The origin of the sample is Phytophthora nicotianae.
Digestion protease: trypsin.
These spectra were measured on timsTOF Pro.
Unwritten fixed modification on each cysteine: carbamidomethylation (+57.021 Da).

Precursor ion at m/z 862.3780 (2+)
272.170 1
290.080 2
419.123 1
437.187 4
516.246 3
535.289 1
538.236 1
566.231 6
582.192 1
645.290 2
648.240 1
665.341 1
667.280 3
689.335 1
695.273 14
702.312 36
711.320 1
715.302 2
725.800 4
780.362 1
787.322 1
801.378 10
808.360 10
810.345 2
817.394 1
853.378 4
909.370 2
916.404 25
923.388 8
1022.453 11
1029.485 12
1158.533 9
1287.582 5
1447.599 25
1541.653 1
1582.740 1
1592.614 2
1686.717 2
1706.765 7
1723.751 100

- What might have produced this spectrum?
  LYCEEIDVGEDEPR, 99%

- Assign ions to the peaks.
    1723.751 p
  702.312 y6
  916.404 y8
  1447.599 y12
  695.273 b5
  1029.485 y9
  1022.453 b8
  801.378 y7
  808.360 b6
  1158.533 y10
  923.388 b7
  566.231 b4
  1287.582 y11
  853.378 p-H2O++
  437.187 b3
  516.246 y4
  667.280 a5
  715.302 y12-H2O++
  290.080 internal CE
  645.290 y5
  272.170 y2
  538.236 a4
  582.192 internal YCEE
  419.123 internal CEE
  780.362 a6